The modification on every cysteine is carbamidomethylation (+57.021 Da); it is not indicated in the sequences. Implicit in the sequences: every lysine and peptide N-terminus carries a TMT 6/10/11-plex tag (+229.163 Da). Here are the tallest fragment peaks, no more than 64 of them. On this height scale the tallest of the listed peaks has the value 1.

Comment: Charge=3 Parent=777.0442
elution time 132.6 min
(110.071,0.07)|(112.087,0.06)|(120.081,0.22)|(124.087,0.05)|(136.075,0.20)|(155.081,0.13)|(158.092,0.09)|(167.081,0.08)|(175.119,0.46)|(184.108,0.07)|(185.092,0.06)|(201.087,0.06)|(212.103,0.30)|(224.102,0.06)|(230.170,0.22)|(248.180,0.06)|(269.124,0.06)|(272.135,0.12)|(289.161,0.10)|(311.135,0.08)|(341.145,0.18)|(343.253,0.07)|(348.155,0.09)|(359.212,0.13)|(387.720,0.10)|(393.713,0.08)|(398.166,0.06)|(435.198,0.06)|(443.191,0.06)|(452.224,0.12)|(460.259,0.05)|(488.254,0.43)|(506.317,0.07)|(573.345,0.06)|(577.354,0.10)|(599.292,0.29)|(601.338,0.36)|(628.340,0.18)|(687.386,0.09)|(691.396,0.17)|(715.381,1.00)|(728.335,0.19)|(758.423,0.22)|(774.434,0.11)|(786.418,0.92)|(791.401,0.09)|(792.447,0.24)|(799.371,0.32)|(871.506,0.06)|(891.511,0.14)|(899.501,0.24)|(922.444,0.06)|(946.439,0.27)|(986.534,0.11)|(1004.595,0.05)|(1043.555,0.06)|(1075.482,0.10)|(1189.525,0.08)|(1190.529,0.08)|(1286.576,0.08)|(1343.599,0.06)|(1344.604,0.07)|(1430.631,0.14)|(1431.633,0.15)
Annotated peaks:
715.381,b4
786.418,b5
175.119,y1
488.254,b2
601.338,b3
799.371,y6
212.103,int(PN)
599.292,y4
946.439,y7
899.501,b6
120.081,imm F
230.170,whole tag
758.423,a5
136.075,imm Y
728.335,y5
341.145,int(PNE)
1431.633,y12 iso1
1430.631,y12
155.081,int(GP)
359.212,b1
452.224,y3
272.135,y2-NH3
986.534,b7
1075.482,y8
289.161,y2
687.386,a4
348.155,int(EFA)
158.092,y1-NH3
1190.529,y9 iso1
1286.576,y10
1189.525,y9
184.108,int(PN-CO)
1344.604,y11 iso1
201.087,int(AE)
269.124,int(GPN)
573.345,a3
398.166,int(GPNE)
1343.599,y11
112.087,imm R-NH3
435.198,y3-NH3
1043.555,b8
871.506,a6
460.259,a2
ID: EELNAISGPNEFAEFYNR - almost certain
Modified residues: only the fixed ones | Chemical formula: C101[13C]4H154N25[15N]O34 | Calculated mass: 2328.1225 Da | Cleavages seen: 17 of 17 | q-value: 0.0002 | Protein: Splicing factor 3A subunit 3 (Sf3a3, Q9D554) | Location: 70-87 | Observed mass: 2328.111 Da | Order taken from the database: none

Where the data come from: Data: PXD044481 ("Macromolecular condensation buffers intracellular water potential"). The sample comes from Mus musculus. Enzyme: trypsin. Acquisition details: instrument Q Exactive, fragmentation HCD.